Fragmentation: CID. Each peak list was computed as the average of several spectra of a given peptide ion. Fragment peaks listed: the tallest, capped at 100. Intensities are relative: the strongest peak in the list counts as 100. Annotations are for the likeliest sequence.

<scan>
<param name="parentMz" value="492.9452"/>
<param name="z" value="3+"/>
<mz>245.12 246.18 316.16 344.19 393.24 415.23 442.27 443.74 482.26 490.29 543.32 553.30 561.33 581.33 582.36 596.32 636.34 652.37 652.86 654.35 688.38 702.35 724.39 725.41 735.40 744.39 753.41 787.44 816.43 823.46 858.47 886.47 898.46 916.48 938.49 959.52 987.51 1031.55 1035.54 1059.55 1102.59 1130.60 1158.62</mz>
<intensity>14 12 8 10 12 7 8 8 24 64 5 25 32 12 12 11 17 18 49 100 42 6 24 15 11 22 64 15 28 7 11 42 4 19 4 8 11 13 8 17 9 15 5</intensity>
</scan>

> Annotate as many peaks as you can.
b6 654.35
y4 490.29
b7 753.41
y11^2 652.86
y12^2 688.38
y5 561.33
int(LRPD) 482.26
y6 724.39
b8 916.48
b6-H2O 636.34
int(PF) 245.12
y3 393.24
y2 246.18
b9 987.51
b7-H2O 735.40
y10^2 596.32
int(PFV) 344.19
y9 1035.54
a9 959.52
b4 442.27
int(APF) 316.16
y7 823.46
int(APFV) 415.23
b8-H2O 898.46
y8 938.49

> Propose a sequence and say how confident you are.
TALRPDVYAPFVK (confidence 99%)

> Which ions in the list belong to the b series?
b4, b6, b7, b8 and b9.

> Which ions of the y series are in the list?
y2, y3, y4, y5, y6, y7, y8, y9, y10, y11 and y12.

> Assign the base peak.
m/z 654.35 corresponds to b6, i.e. the first 6 residues (TALRPD), charge 1+.

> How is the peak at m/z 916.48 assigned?
Assignment for m/z 916.48: b8, i.e. the first 8 residues (TALRPDVY), charge 1+.